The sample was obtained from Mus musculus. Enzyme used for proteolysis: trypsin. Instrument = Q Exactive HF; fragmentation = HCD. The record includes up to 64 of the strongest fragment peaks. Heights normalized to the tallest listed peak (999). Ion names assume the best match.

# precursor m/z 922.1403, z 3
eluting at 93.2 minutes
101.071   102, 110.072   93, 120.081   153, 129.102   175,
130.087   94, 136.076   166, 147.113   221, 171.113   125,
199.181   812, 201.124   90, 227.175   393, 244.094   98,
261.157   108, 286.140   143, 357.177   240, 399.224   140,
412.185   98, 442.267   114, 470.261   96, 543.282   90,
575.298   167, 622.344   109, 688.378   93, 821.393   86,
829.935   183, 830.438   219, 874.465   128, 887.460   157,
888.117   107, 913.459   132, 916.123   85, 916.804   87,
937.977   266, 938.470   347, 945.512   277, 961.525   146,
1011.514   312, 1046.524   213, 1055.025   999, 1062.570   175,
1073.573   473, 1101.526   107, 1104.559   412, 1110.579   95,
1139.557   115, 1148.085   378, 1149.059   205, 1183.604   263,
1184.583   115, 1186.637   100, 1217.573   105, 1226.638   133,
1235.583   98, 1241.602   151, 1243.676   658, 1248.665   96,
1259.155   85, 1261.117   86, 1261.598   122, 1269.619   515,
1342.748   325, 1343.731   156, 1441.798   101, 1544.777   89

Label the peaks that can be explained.
147.113 (y1), 261.157 (y2), 874.465 (y7), 945.512 (y8), 1073.573 (y9), 1243.676 (y11), 622.344 (y11++), 1342.748 (y12), 1441.798 (y13), 829.935 (y15++), 887.460 (y16++), 937.977 (y17++), 1011.514 (y18++), 1055.025 (y19++), 1104.559 (y20++), 1148.085 (y21++), 1183.604 (y22++), 1269.619 (y24++), 227.175 (b2), 399.224 (b4), 470.261 (b5), 129.102 (y1-H2O), 130.087 (y1-NH3), 1226.638 (y11-NH3), 1046.524 (y19-NH3++), 1139.557 (y21-NH3++), 1261.117 (y24-NH3++), 199.181 (a2), 442.267 (a5), 916.123 (parent-H2O+++), 171.113 (internal LG), 244.094 (internal GDA), 286.140 (internal LGD), 357.177 (internal LGDA), 101.071 (Imm-Q), 120.081 (Imm-F), 830.438 (y15++ iso1)

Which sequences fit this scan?
LLGDASVSFTDNCVVGIQANTERINK [0.99]

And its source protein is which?
Fumarate hydratase, mitochondrial (Fh, P97807), residues 419 to 444; number of other genes with the same peptide: 1.

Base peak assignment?
What appears at m/z 1055.025 is y19++, namely the last 19 residues (SFTDNCVVGIQANTERINK), charge 2+.